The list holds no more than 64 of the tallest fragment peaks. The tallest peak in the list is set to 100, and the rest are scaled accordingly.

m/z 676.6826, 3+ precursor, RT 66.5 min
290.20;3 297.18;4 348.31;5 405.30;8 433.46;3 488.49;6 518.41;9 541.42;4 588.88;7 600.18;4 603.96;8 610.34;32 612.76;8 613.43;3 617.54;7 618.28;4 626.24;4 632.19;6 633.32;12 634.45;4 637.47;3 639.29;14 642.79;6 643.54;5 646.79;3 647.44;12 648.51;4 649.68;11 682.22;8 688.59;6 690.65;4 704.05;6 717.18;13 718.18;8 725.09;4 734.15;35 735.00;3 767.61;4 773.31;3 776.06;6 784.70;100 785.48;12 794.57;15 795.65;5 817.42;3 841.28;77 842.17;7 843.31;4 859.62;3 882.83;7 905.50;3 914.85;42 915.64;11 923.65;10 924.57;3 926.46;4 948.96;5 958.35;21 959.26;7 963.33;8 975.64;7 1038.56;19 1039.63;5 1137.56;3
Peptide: LSM(+15.99)ITSQYLGETAKNVEK
Est. probability: 0.99
Lower-ranked matches: none close
PTMs: oxidation on M3
Formula: C87H146N22O31S
Error: +0.7 ppm
Bonds covered: 7 of 17
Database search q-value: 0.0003
What each peak is:
y14++: 784.70
y15++: 841.28
y16++: 914.85
y13++: 734.15
y16+++: 610.34
y17++: 958.35
y17+++: 639.29
y17-H2O+++ or y17-NH3+++: 633.32
b9-H2O++: 518.41
y9: 975.64
y9++: 488.49
y6: 688.59
b3: 348.31

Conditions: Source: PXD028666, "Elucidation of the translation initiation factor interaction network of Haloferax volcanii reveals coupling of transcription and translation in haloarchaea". The sample derives from Haloferax volcanii. The study maps the protein-protein interaction network of archaeal translation initiation factors and RNA polymerase subunits in Haloferax volcanii. N-terminally His6-tagged baits were overproduced in deletion or wild-type strains, affinity isolated under high salt, and co-isolated proteins identified by LC-MS/MS, with DHFR-overproducing and empty-vector strains as negative controls, in three biological replicates. Proteins were digested with trypsin. Run on LTQ Orbitrap Velos, fragmented with CID. Fragment m/z values are accurate only to about 0.5.